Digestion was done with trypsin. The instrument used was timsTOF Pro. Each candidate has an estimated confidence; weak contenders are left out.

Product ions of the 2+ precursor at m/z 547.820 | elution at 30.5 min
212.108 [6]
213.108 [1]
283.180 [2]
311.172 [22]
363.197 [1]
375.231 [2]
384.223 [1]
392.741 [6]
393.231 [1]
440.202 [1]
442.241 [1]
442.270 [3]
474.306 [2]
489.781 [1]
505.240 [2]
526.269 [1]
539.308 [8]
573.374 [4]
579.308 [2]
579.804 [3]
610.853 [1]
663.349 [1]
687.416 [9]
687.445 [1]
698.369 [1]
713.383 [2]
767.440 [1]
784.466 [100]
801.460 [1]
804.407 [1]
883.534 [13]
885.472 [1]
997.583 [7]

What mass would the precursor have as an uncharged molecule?
1093.625 Da, which is the difference m/z − 1.00728 multiplied by 2.

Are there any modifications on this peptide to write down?
No modification to report.

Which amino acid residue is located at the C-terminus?
R, that is, arginine.

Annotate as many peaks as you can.
m/z 784.466: y7
m/z 311.172: b3
m/z 883.534: y8
m/z 687.416: y6
m/z 539.308: precursor-NH3++
m/z 997.583: y9
m/z 392.741: y7++
m/z 573.374: y5
m/z 442.270: y8++
m/z 505.240: b5-NH3
m/z 474.306: y4
m/z 283.180: a3
m/z 375.231: y3
m/z 801.460: b8-H2O
m/z 384.223: y7-NH3++
m/z 767.440: y7-NH3

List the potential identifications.
1. PNVPNVVVTR	99%

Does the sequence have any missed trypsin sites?
None present.